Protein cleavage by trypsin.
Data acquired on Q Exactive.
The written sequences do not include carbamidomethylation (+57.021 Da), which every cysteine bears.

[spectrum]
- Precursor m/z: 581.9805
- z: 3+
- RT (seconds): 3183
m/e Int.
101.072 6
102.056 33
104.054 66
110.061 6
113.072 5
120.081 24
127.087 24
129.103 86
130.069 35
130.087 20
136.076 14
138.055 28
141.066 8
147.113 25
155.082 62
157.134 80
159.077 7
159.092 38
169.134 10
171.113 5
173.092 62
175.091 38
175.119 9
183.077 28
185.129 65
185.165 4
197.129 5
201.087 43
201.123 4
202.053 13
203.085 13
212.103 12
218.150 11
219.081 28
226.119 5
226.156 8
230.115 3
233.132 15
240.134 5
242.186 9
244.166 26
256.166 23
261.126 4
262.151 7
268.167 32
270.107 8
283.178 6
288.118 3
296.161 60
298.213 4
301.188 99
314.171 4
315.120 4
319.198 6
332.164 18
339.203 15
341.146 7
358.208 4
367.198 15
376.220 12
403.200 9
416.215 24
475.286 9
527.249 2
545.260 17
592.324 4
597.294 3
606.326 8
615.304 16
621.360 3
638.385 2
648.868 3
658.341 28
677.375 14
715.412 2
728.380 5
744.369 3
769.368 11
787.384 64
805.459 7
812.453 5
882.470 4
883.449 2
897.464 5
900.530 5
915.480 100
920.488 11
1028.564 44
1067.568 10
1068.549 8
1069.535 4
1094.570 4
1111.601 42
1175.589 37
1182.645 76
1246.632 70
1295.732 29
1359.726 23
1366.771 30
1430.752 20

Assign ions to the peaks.
147.11: y1 +K, 244.17: y2 +P, 301.19: y3 +G, 416.22: y4 +D, 545.26: y5 +E, 658.34: y6 +L, 787.38: y7 +E, 915.48: y8 +K, 1028.56: y9 +I, 1175.59: y10 +M(ox), 1246.63: y11 +A, 1359.73: y12 +I, 1430.75: y13 +A, 201.09: b2 +EA, 314.17: b3 +L, 129.10: y1-H2O, 130.09: y1-NH3, 226.16: y2-H2O, 283.18: y3-H2O, 527.25: y5-H2O, 769.37: y7-H2O, 897.46: y8-H2O, 1111.60: y10-CH4SO, 615.30: y11-NH3++, 183.08: b2-H2O, 296.16: b3-H2O, 367.20: b4-H2O, 1182.65: b11-NH3, 102.06: a1, 173.09: a2, 127.09: int. GP-CO, 155.08: int. GP, 157.13: int. AL-CO, 185.13: int. AL, 219.08: int. AM(ox), 233.13: int. M(ox)I-CO, 242.19: int. IK, 256.17: int. ALA, 261.13: int. M(ox)I, 270.11: int. DGP, 298.21: int. LAI, 332.16: int. IAM(ox), 403.20: int. AIAM(ox), 104.05: immonium M

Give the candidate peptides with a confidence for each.
EALAIAM(ox)IKELEDGPK
Certainty: 99%
Likely co-fragmented peptide: MAGTEWFDKAMVGTAK/3 at m/z 581.62, with 203.09: b2, 218.15: y2, 319.20: y3, 376.22: y4, 475.29: y5, 606.33: y6, 805.46: y8, 920.49: y9